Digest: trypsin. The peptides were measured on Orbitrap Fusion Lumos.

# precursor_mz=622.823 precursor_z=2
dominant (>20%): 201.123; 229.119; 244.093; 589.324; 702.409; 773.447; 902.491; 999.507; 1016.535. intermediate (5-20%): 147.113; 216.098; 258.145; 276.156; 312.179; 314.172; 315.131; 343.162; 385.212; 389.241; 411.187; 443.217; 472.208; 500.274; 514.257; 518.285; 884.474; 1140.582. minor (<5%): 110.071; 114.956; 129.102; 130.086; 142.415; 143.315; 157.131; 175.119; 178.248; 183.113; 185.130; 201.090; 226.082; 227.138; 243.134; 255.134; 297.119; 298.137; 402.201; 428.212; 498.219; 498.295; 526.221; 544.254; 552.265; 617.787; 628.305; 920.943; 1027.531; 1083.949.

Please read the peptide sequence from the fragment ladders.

Converting the precursor at m/z 622.823 (2+) to neutral mass gives 1243.631 Da.

y ladder, starting at 19.018 for water plus a proton, read from the C-terminus:
y1 147.113: +128.095 = K
y2 276.156: +129.043 = E
y3 389.241: +113.085 = L/I
y4 518.285: +129.044 = E
y5 589.324: +71.039 = A
y6 702.409: +113.085 = L/I
y7 773.447: +71.038 = A
y8 902.491: +129.044 = E
y9 1016.535: +114.044 = N
Between the last y ion and the whole peptide (MH+): 228.10 = a gap that could be D + L/I, or E + V, or M + P, or N + N

b series (read from the N-terminus; start 1.007, a proton):
b2 229.119: +228.112 = a gap that could be D + L/I, or E + V, or M + P
b3 343.162: +114.043 = N
b4 472.208: +129.046 = E

Partial sequence: [228.112 Da]NEALAELEK. L is written for L/I.

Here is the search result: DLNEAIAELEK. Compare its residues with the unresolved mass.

228.112: DL, 228.111 by calculation
Total: 1243.630 Da calculated, 1243.631 Da from the precursor.

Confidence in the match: 0.99
Peak labels:
mz,ion
147.113,y1
276.156,y2
389.241,y3
518.285,y4
589.324,y5
702.409,y6
773.447,y7
902.491,y8
1016.535,y9
229.119,b2
343.162,b3
472.208,b4
129.102,y1-H2O
130.086,y1-NH3
258.145,y2-H2O
500.274,y4-H2O
884.474,y8-H2O
999.507,y9-NH3
526.221,b5-NH3
201.123,a2
185.130,internal-AI
201.090,internal-EA
216.098,internal-NE-CO
226.082,internal-NE-H2O
243.134,internal-EL
244.093,internal-NE
297.119,internal-NEA-H2O
314.172,internal-EAI
315.131,internal-NEA
385.212,internal-EAIA
443.217,internal-AELE